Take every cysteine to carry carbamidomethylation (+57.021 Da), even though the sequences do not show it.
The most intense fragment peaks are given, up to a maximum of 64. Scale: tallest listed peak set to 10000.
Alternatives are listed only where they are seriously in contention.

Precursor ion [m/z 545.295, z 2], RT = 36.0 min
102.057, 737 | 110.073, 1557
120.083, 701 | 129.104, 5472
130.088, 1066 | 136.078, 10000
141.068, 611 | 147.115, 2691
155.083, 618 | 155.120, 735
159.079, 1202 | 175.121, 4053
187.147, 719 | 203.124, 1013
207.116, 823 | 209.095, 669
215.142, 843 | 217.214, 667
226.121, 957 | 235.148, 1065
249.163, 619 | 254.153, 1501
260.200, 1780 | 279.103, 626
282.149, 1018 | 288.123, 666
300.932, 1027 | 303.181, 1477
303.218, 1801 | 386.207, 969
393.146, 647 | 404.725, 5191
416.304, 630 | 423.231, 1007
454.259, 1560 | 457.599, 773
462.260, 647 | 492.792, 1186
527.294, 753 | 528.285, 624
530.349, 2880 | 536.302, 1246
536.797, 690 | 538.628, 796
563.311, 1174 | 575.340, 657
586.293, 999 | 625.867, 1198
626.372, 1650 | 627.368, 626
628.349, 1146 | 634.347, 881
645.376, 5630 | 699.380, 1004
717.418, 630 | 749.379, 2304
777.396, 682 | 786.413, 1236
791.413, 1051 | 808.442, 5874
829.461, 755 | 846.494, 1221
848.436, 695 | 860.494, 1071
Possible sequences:
- (pyro)-QAVYDNIKR, 99%
Calculated monoisotopic mass: 1088.5615 Da
Matched intensity: 46%
Bonds covered: 7 of 8
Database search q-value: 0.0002
Observed mass: 1088.575 Da
Residues whose order the peaks leave open: Q1-A2
Fragment matches: [(136.08, "Y immonium"), (155.08, "a2"), (175.12, "y1"), (254.15, "a3"), (279.10, "internal YD"), (282.15, "b3"), (303.22, "y2"), (393.15, "internal YDN"), (404.73, "y6²⁺"), (416.30, "y3"), (454.26, "y7²⁺"), (530.35, "y4"), (627.37, "y5-H2O"), (628.35, "y5-NH3"), (645.38, "y5"), (791.41, "y6-NH3"), (808.44, "y6")]

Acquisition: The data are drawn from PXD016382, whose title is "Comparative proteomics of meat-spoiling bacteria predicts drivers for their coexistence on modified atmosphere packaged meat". Enzymatic digestion was performed using trypsin. The measurements used Q Exactive HF-X as the mass spectrometer and HCD for fragmentation.